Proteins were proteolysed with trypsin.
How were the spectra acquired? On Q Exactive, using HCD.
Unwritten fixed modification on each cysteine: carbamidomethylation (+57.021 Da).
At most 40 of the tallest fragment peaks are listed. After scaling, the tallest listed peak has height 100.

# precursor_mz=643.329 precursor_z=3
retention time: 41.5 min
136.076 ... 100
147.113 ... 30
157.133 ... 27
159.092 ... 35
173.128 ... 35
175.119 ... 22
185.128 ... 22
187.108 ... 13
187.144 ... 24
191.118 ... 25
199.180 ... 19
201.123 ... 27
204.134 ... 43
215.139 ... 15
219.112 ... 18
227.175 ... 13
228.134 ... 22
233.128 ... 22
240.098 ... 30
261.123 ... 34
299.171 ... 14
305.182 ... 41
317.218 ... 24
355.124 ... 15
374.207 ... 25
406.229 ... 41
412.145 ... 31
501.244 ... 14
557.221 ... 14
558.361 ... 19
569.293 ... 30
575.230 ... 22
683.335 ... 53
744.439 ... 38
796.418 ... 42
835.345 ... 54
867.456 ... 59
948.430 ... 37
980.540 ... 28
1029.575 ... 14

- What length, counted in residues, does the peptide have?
  It has 18 residues.

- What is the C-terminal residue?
  The residue is lysine (K).

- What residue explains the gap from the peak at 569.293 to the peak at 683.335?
  Gap 114.042: asparagine (N), residue mass 114.043.

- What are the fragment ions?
  147.113: y_1 +K, 204.134: y_2 +G, 305.182: y_3 +T, 406.229: y_4 +T, 569.293: y_5 +Y, 683.335: y_6 +N, 796.418: y_7 +L, 867.456: y_8 +A, 980.540: y_9 +L, 575.230: b_6, 835.345: b_8 +PY, 948.430: b_9 +L, 187.108: y_2-NH3, 557.221: b_6-H2O, 157.133: int. LA-CO, 185.128: int. LA, 199.180: int. LL-CO, 227.175: int. LL, 228.134: int. LN, 233.128: int. PY-CO, 261.123: int. PY, 299.171: int. ALN, 374.207: int. PYL, 136.076: immonium Y

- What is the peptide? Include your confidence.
  VGSDTDPYLLALNYTTGK
Conf.: 0.99

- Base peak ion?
  m/z 136.076 is assigned as immonium Y, that is, the immonium ion of tyrosine.

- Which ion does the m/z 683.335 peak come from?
  Assignment for m/z 683.335: y_6, i.e. the last 6 residues (NYTTGK), charge 1+.

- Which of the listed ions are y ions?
  y1, y2, y3, y4, y5, y6, y7, y8 and y9.